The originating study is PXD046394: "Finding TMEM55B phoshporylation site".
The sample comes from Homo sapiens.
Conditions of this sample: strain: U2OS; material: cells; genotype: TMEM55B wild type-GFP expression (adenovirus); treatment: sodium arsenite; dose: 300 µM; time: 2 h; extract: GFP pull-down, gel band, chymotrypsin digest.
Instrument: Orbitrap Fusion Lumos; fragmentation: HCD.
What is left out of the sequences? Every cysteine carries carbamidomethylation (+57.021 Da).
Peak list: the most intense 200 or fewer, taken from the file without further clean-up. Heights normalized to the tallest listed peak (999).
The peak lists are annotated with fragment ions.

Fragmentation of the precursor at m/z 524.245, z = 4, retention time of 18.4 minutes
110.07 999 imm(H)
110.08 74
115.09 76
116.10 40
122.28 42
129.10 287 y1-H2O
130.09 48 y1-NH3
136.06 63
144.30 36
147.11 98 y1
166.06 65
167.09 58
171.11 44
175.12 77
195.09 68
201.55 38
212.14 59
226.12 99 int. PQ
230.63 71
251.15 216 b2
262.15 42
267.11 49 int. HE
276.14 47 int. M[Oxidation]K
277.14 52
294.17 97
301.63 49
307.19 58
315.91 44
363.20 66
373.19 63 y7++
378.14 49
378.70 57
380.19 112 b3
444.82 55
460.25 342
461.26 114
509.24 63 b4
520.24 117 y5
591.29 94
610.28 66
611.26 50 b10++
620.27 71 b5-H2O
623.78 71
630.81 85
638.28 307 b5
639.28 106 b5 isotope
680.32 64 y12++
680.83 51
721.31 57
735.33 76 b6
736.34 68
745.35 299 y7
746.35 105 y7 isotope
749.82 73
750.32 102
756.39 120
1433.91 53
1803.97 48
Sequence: LHEEEPPQNM[Oxidation]KPQSGNDK - confident
Modifications: oxidation on M10; Chemical formula: C86H136N26O33S; Share of listed intensity explained: 55%; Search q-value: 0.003; Protein match: Eukaryotic translation initiation factor 2A (EIF2A, Q9BY44); Residues: 461-478; Order not fixed by the main ion series: L1-H2, P7-M10, P12-Q13, S14-D17